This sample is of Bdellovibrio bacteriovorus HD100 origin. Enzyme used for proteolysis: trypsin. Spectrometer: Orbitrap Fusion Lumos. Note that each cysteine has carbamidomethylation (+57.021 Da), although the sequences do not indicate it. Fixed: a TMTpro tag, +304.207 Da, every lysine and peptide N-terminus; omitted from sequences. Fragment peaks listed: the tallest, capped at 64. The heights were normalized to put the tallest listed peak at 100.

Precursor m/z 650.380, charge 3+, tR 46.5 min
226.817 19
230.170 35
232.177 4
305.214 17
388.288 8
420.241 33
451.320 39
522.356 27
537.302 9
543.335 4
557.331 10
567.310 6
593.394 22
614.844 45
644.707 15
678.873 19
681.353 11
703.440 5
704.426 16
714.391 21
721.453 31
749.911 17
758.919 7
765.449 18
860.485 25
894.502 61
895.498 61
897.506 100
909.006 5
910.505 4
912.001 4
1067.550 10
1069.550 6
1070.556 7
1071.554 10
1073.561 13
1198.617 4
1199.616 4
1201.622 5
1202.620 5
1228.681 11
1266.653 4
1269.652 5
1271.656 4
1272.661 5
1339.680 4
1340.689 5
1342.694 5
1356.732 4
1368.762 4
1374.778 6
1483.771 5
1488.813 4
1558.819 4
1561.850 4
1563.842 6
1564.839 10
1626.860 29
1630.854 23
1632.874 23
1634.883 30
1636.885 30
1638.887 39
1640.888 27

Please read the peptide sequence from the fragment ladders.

Precursor m/z 650.380 at 3+ works out to 1948.118 Da neutral mass.

The y series is read from the C-terminus and starts from water plus a proton (19.018):
y1 451.320: +432.302 = K(+304.21)
y2 522.356: +71.036 = A
y3 593.394: +71.038 = A
y4 721.453: +128.059 = Q
From the last y ion to the intact peptide (MH+): 1227.67 = an unassigned stretch

We read the b series from the N-terminus, starting from a proton (1.007):
b1 420.241: +419.234 = D with the terminal +304.21
b2 567.310: +147.069 = F
b3 681.353: +114.043 = N
b5 1228.681: +547.328 = a gap that could be D + K(+304.21)
b6 1356.732: +128.051 = Q
Mass difference, last b ion to MH+ minus H2O: 574.38 = an unassigned stretch

Result: DFN[gap 547.328]QAAK, incomplete where a mass is shown.

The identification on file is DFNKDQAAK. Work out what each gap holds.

547.328: K[+304.2071]D, 547.329 by calculation
Whole peptide: calculated 1948.120 Da, measured 1948.118.

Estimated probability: 99%
Fragment annotation:
305.214 intact tag
420.241 b1
451.320 y1
522.356 y2
557.331 b4^2
567.310 b2
593.394 y3
614.844 b5^2
644.707 precursor-NH3^3
678.873 b6^2
681.353 b3
703.440 y4-H2O
704.426 y4-NH3
714.391 b7^2
721.453 y4
749.911 b8^2
765.449 y8^2
1228.681 b5
1356.732 b6